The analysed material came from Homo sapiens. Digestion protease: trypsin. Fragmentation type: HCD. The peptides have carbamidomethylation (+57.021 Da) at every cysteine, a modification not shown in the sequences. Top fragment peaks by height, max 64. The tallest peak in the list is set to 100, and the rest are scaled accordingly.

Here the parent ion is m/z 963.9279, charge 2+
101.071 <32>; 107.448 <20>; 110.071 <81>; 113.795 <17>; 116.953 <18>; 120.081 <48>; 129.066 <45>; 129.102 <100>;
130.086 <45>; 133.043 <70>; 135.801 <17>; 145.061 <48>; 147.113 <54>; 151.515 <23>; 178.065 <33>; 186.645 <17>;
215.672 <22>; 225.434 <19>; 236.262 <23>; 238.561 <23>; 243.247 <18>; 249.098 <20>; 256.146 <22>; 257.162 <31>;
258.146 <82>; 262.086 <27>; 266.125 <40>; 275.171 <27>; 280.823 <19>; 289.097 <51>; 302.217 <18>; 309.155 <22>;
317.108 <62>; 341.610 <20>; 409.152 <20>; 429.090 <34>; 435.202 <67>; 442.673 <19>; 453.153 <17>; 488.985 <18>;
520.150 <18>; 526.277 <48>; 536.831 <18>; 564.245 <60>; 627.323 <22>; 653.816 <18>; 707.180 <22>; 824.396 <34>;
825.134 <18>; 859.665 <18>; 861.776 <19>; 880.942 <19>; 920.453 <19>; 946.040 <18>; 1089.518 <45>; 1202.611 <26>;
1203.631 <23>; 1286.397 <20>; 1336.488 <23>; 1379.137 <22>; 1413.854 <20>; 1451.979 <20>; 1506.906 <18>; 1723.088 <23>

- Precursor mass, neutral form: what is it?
  Evaluating 2 × (m/z − 1.00728) gives 1925.841 Da.

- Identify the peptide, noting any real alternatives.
  SGGDCTFIHQFIECQK, probability 0.99

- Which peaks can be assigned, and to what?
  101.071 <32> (immonium Q); 107.448 <20> (none); 110.071 <81> (immonium H); 113.795 <17> (none); 116.953 <18> (none); 120.081 <48> (immonium F); 129.066 <45> (none); 129.102 <100> (y1-H2O);
130.086 <45> (y1-NH3); 133.043 <70> (immonium C(cam)); 135.801 <17> (none); 145.061 <48> (b2); 147.113 <54> (y1); 151.515 <23> (none); 178.065 <33> (none); 186.645 <17> (none);
215.672 <22> (none); 225.434 <19> (none); 236.262 <23> (none); 238.561 <23> (none); 243.247 <18> (none); 249.098 <20> (none); 256.146 <22> (none); 257.162 <31> (y2-H2O);
258.146 <82> (y2-NH3); 262.086 <27> (none); 266.125 <40> (none); 275.171 <27> (y2); 280.823 <19> (none); 289.097 <51> (none); 302.217 <18> (none); 309.155 <22> (none);
317.108 <62> (b4); 341.610 <20> (none); 409.152 <20> (CTF internal); 429.090 <34> (none); 435.202 <67> (y3); 442.673 <19> (none); 453.153 <17> (none); 488.985 <18> (none);
520.150 <18> (none); 526.277 <48> (FIHQ internal); 536.831 <18> (none); 564.245 <60> (y4); 627.323 <22> (none); 653.816 <18> (none); 707.180 <22> (none); 824.396 <34> (y6);
825.134 <18> (none); 859.665 <18> (none); 861.776 <19> (none); 880.942 <19> (none); 920.453 <19> (none); 946.040 <18> (none); 1089.518 <45> (y8); 1202.611 <26> (y9);
1203.631 <23> (none); 1286.397 <20> (none); 1336.488 <23> (none); 1379.137 <22> (none); 1413.854 <20> (none); 1451.979 <20> (none); 1506.906 <18> (none); 1723.088 <23> (none)